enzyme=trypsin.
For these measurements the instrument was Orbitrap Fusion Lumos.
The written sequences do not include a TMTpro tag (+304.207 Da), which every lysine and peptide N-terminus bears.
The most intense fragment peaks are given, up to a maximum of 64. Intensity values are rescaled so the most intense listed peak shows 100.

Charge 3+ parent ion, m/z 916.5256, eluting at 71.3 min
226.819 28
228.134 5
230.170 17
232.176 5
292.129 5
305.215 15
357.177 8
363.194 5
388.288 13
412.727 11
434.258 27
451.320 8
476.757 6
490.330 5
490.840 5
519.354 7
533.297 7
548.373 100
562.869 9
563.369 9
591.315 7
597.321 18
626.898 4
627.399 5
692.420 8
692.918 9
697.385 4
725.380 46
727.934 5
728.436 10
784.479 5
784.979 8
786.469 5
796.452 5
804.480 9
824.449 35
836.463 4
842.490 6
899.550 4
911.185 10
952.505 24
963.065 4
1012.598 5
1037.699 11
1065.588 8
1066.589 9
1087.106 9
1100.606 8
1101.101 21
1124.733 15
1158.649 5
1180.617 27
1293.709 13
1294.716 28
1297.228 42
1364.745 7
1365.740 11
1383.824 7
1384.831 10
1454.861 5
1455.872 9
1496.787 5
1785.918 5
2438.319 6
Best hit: EYQVQLDIAMQSGKPK (prob. 0.99)
Mods: only the fixed ones
Formula: C104[13C]21H206N24[15N]6O35S
Theoretical neutral mass: 2746.5509 Da
Precursor error: +1.5 ppm
Backbone bonds with an ion: 15 of 15
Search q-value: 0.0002
Order taken from the database: none
Ion assignments: [(228.134, "QV internal"), (292.129, "YQ internal"), (305.215, "intact tag"), (357.177, "QLD internal"), (434.258, "b1"), (451.320, "y1"), (490.330, "GK internal"), (490.840, "y3^2"), (519.354, "y4^2"), (548.373, "y2"), (562.869, "y5^2"), (563.369, "y5^2 M+1"), (597.321, "b2"), (626.898, "y6^2"), (627.399, "y6^2 M+1"), (692.420, "y7^2"), (692.918, "y7^2 M+1"), (697.385, "a3"), (725.380, "b3"), (727.934, "y8^2"), (784.479, "y9^2"), (784.979, "y9^2 M+1"), (796.452, "a4"), (824.449, "b4"), (952.505, "b5"), (1037.699, "y4"), (1065.588, "b6"), (1066.589, "b6 M+1"), (1100.606, "b14^2"), (1124.733, "y5"), (1180.617, "b7"), (1293.709, "b8"), (1364.745, "b9"), (1365.740, "b9 M+1"), (1383.824, "y7"), (1384.831, "y7 M+1"), (1454.861, "y8")]